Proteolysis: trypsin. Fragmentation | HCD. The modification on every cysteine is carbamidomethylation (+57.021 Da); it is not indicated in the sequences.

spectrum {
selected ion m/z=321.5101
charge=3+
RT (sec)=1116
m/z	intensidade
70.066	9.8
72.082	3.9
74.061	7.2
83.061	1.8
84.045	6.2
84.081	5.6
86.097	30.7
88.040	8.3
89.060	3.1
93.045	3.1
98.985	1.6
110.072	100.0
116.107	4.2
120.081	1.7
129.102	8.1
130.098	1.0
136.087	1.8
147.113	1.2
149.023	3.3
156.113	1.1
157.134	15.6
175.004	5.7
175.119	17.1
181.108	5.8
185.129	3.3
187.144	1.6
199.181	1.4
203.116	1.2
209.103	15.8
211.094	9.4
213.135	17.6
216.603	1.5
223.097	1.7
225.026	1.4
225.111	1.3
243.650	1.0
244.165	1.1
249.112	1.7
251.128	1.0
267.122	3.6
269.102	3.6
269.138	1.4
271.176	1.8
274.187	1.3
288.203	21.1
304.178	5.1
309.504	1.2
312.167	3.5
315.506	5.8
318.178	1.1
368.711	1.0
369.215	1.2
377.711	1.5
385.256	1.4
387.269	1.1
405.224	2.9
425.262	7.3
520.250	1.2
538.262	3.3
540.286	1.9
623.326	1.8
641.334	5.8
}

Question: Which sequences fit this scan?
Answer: HALTDHLR (0.99)

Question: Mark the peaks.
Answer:
* 74.061 = immonium T
* 86.097 = immonium L/I
* 88.040 = immonium D
* 110.072 = immonium H
* 157.134 = AL-CO internal
* 175.119 = y1
* 181.108 = a2
* 185.129 = AL internal
* 203.116 = b4-H2O^2+
* 209.103 = b2
* 213.135 = y3^2+
* 271.176 = y2-NH3
* 288.203 = y2
* 304.178 = b3-H2O
* 312.167 = y5-H2O^2+
* 315.506 = prec-H2O^3+
* 368.711 = y6-H2O^2+
* 377.711 = y6^2+
* 405.224 = b4-H2O
* 425.262 = y3
* 520.250 = b5-H2O
* 538.262 = b5
* 540.286 = y4
* 623.326 = y5-H2O
* 641.334 = y5

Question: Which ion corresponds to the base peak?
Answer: The peak at m/z 110.072 belongs to immonium H, i.e. the immonium ion of histidine.

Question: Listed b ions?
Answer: b2 and b5.

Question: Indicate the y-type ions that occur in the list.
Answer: y1, y2, y3, y4, y5 and y6.